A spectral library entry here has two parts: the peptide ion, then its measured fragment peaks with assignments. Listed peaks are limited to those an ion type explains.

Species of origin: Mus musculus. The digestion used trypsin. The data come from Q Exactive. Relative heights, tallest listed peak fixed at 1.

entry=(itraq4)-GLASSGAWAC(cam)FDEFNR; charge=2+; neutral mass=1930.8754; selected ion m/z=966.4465
# mz,rel. int.,Annotation
120.081,0.263,immonium F
145.108,0.451,intact tag
158.092,0.174,y1-NH3
159.092,0.265,immonium W
174.134,0.142,a1
175.119,1.000,y1
202.130,0.483,b1
272.135,0.119,y2-NH3
287.220,0.691,a2
289.162,0.120,y2
315.214,0.937,b2
358.258,0.209,a3
386.252,0.613,b3
423.133,0.119,int C(cam)FD
436.230,0.246,y3
455.274,0.378,b4-H2O
473.283,0.192,b4
542.304,0.140,b5-H2O
565.272,0.817,y4
599.326,0.199,b6-H2O
617.339,0.272,b6
688.374,0.409,b7
1058.437,0.304,y8
1244.514,0.179,y9
1372.570,0.154,y11
1459.614,0.172,y12
//
ID confidence: firm

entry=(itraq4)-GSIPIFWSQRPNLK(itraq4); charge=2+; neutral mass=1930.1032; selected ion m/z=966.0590
# mz,rel. int.,Annotation
101.071,0.021,immonium Q
112.087,0.019,immonium R-NH3
120.080,0.026,immonium F
145.109,0.112,intact tag
159.091,0.040,immonium W
174.134,0.078,a1
183.149,0.154,int IP-CO
202.130,0.180,b1
211.144,0.133,int IP
212.103,0.035,int PN
216.097,0.026,int SQ
261.168,0.352,a2
271.152,0.160,b2-H2O
289.162,1.000,b2
291.215,0.156,y1
306.159,0.026,int FW-CO
334.154,0.038,int FW
358.212,0.080,int PIF
374.252,0.570,a3
384.237,0.161,b3-H2O
402.247,0.573,b3
404.299,0.077,y2
421.184,0.019,int FWS
499.299,0.039,b4
518.343,0.035,y3
544.294,0.026,int PIFW
584.391,0.021,a5
612.384,0.065,b5
615.395,0.366,y4
631.324,0.019,int PIFWS
731.460,0.023,a6
754.469,0.087,y5-NH3
759.460,0.020,b6
765.440,0.046,y11 2+
771.497,0.032,y5
882.532,0.028,y6-NH3
899.552,0.030,y6
969.564,0.046,y7-NH3
986.586,0.133,y7
1155.645,0.033,y8-NH3
1172.664,0.128,y8
1302.703,0.029,y9-NH3
1319.732,0.125,y9
1432.820,0.051,y10
1511.867,0.022,y11-H2O
1512.852,0.045,y11-NH3
1529.869,0.384,y11
//
ID confidence: firm

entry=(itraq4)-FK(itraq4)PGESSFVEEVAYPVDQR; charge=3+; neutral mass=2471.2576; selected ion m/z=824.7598
# mz,rel. int.,Annotation
102.055,0.028,immonium E
120.081,0.282,immonium F
136.076,0.096,immonium Y
145.108,0.096,intact tag
157.108,0.018,y1-H2O
158.092,0.041,y1-NH3
169.134,0.077,int PV-CO
175.119,0.197,y1
197.128,0.035,int PV
201.123,0.059,int VE-CO
207.113,0.043,int SF-CO
229.118,0.069,int VE
231.097,0.023,int EE-CO
235.107,0.025,int SF
241.082,0.040,int EE-H2O
244.092,0.045,int DQ
259.092,0.066,int EE
261.123,0.020,int YP
264.184,0.020,a1
284.124,0.027,int PGE
285.167,0.048,y2-H2O
286.151,0.125,y2-NH3
292.178,0.049,b1
303.177,1.000,y2
307.666,0.032,y5 2+
312.155,0.099,int PVD
340.150,0.035,int VEE-H2O
358.159,0.049,int VEE
359.728,0.019,b4 2+
371.155,0.019,int PGES
401.177,0.043,y3-NH3
418.204,0.045,y3
424.249,0.143,b5 2+
440.214,0.034,int PVDQ
458.761,0.062,b6-H2O 2+
467.766,0.141,b6 2+
502.276,0.359,b7-H2O 2+
511.281,0.317,b7 2+
517.273,0.030,y4
536.380,0.077,a2
564.374,0.331,b2
575.811,0.185,b8-H2O 2+
584.816,0.200,b8 2+
597.299,0.094,y5-NH3
614.326,0.316,y5
634.350,0.081,b9 2+
698.871,0.093,b10 2+
718.450,0.020,b4
760.357,0.021,y6-NH3
763.393,0.039,b11 2+
763.894,0.040,b11 2+ isotope
777.389,0.162,y6
819.499,0.027,a5
847.492,0.085,b5
848.423,0.244,y7
916.513,0.050,b6-H2O
934.525,0.035,b6
947.495,0.094,y8
993.567,0.026,a7
1003.546,0.140,b7-H2O
1021.556,0.089,b7
1076.537,0.066,y9
1140.632,0.053,a8
1150.613,0.047,b8-H2O
1168.624,0.075,b8
1205.580,0.069,y10
1267.693,0.021,b9
1304.646,0.021,y11
//
ID confidence: firm

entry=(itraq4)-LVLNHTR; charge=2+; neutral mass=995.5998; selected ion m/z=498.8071
# mz,rel. int.,Annotation
110.071,0.613,immonium H
112.087,0.056,immonium R-NH3
145.108,0.827,intact tag
157.108,0.036,y1-H2O
158.092,0.140,y1-NH3
175.119,0.804,y1
221.103,0.041,int HT-H2O
230.198,0.242,a1
239.114,0.074,int HT
252.109,0.091,int NH
258.193,0.407,b1
259.139,0.048,y2-NH3
276.167,0.177,y2
329.267,0.053,a2
357.262,0.226,b2
361.226,0.062,b5 2+
365.192,0.060,int LNH
396.199,0.155,y3-NH3
403.242,0.035,b6-NH3 2+
413.225,0.163,y3
464.263,0.042,int VLNH
470.346,0.127,b3
490.296,0.099,precursor-NH3 2+
510.242,0.165,y4-NH3
527.268,0.340,y4
584.389,0.243,b4
623.326,0.129,y5-NH3
640.352,0.574,y5
722.392,0.149,y6-NH3
739.421,1.000,y6
//
ID confidence: firm